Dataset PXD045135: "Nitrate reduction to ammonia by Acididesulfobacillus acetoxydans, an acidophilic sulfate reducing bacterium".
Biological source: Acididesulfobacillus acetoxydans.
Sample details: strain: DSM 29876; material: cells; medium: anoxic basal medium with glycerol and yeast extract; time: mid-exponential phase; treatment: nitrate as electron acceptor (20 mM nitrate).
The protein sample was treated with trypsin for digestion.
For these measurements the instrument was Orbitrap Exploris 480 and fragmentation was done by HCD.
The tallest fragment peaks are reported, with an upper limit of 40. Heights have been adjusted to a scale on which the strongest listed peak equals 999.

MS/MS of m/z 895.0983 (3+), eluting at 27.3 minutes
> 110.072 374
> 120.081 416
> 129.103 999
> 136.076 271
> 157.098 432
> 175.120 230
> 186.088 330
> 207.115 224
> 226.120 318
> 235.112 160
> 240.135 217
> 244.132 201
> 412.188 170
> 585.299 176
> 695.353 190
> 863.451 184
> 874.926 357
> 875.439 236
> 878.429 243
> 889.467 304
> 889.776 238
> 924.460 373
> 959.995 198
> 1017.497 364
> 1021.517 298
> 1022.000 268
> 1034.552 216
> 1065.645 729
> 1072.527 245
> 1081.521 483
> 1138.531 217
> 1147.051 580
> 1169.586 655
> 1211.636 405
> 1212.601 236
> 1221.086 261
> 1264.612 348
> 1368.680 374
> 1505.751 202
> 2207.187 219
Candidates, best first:
1) GVSFMENAVGWHGAAPNAEQGQQGLK: 0.90
Calculated monoisotopic mass: 2682.2609 Da | Mass error: +4.5 ppm
Identified fragments:
mz,ion
110.072,imm(H)
120.081,imm(F)
129.103,a2
157.098,b2
186.088,int NA
226.120,b3-18
240.135,int AAP
244.132,b3
585.299,y11(2+)
874.926,y17(2+)
924.460,y18(2+)
959.995,y19(2+)
1072.527,y10
1081.521,y21(2+)
1138.531,y22-17(2+)
1147.051,y22(2+)
1169.586,y11
1368.680,y14
1505.751,y15